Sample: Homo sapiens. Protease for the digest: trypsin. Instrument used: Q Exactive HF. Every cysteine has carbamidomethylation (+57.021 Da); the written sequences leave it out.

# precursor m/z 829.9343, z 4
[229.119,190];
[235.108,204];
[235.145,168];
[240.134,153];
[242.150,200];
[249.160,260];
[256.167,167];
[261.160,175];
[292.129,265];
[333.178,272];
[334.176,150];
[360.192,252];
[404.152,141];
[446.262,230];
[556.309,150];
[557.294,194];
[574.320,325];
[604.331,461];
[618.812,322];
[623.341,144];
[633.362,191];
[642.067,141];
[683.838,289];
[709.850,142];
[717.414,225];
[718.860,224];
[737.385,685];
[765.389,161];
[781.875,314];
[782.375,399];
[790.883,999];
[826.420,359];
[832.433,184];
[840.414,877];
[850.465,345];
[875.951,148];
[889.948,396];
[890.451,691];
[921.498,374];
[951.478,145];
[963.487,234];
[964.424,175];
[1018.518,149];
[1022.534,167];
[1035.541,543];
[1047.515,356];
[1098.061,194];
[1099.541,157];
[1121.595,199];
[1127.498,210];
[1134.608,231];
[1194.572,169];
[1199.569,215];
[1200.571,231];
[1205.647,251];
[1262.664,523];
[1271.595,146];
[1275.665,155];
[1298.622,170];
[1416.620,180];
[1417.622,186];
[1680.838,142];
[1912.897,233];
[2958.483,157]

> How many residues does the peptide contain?
Length: 31 residues.

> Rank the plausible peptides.
* SEKELNHLAVDEASGVVYLGAVNALYQLDAK, probability 0.99

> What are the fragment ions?
int(LD)	229.119
int(QL)	242.150
int(GVV)	256.167
int(YQ)	292.129
y3	333.178
int(YLG)	334.176
y6-H2O++	360.192
y4	446.262
y5-H2O	556.309
y5-NH3	557.294
y5	574.320
b11++	618.812
b13-H2O++	709.850
b13++	718.860
y6	737.385
b15-H2O++	781.875
b15-NH3++	782.375
b15++	790.883
b16++	840.414
y7	850.465
b17++	889.948
b17++ iso1	890.451
y8	921.498
b8	951.478
y9-NH3	1018.518
b9	1022.534
y9	1035.541
b20-H2O++	1047.515
b10	1121.595
y10	1134.608
y11	1205.647
y12	1262.664

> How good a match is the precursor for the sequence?
Theoretical m/z = 829.9319, thus error = +2.8 ppm.